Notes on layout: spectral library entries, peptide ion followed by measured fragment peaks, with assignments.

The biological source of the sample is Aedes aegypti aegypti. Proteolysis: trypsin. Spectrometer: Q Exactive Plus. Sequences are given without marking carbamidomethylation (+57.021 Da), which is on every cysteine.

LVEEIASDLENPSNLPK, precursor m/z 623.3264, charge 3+
102.055: 31 "Imm-E"
110.071: 12
120.081: 4
129.102: 9 "y(1)-H2O"
130.086: 3 "y(1)-NH3"
136.075: 10
147.113: 11 "y(1)"
175.119: 3
185.129: 3 "int IA"
185.165: 74 "a(2)"
201.123: 10 "int VE-CO"
213.159: 34 "b(2)"
215.138: 4 "int EI-CO"
226.081: 10
226.155: 9 "y(2)-H2O"
229.119: 12 "int VE"
241.081: 3 "int EE-H2O"
243.133: 12 "int EI"
244.165: 57 "y(2)"
256.090: 3 "int ASD-H2O"
259.092: 27 "int EE"
274.102: 10 "int ASD"
281.124: 4 "int NPS-H2O"
299.136: 17 "int NPS"
328.191: 31 "y(6) 2+"
342.203: 10 "b(3)"
354.166: 13 "int EEI-H2O"
357.250: 3 "y(3)"
358.161: 13 "int VEE"
368.187: 9
369.176: 4
372.176: 14 "int EEI"
384.222: 8
387.186: 4 "int IASD"
412.219: 23 "int PSNL"
413.175: 5 "int NPSN"
425.202: 3
443.208: 3
471.240: 34 "b(4)"
471.299: 3 "y(4)"
481.235: 3
485.260: 4
516.228: 5
526.262: 12
527.251: 4
542.283: 11
556.331: 4 "a(5)"
558.322: 12 "y(5)"
584.328: 20 "b(5)"
627.258: 3
637.347: 3 "b(6)-H2O"
638.352: 4 "y(6)-NH3"
645.271: 3
655.376: 100 "b(6)"
724.388: 4 "b(7)-H2O"
752.390: 4 "y(7)-NH3"
769.421: 32 "y(7)"
771.408: 4
839.409: 9 "b(8)-H2O"
857.430: 15 "b(8)"
881.427: 3 "y(8)-NH3"
898.458: 15 "y(8)"
909.433: 3
970.493: 3 "b(9)"
How sure: 99%